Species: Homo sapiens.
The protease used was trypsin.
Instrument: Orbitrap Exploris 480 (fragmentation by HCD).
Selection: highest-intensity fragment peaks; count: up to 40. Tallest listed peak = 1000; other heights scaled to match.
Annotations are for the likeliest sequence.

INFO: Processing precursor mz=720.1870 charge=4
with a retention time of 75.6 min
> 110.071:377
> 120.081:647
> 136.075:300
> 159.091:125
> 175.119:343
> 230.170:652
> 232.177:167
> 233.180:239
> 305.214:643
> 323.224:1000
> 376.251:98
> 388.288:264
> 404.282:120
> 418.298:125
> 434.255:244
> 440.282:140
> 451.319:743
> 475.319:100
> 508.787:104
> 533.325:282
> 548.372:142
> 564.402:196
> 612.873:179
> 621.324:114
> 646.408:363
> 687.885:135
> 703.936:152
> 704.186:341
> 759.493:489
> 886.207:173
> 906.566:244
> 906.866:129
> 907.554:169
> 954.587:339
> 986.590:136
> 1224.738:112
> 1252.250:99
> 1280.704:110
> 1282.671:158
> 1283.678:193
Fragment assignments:
451.319	y1
1224.738	y5
612.873	y5²⁺
986.590	y9²⁺
434.255	b1
533.325	b2
646.408	b3
759.493	b4
906.566	b5
954.587	y9-CH4SO²⁺
704.186	parent-CH4SO⁴⁺
120.081	imm(F)
305.214	tag ion
Possible peptides:
1. (+304.21)-EVLLFPAM(+15.99)K(+304.21)PEDK(+304.21)K(+304.21) [99%]
Mass error: -0.1 ppm
From protein: Lysine--tRNA ligase (KARS1, Q15046)
Position in protein: 566-579
Protein's organism: Homo sapiens
Observed mass: 2876.719 Da
Residues the ladder does not order: P6-K9, P10-K13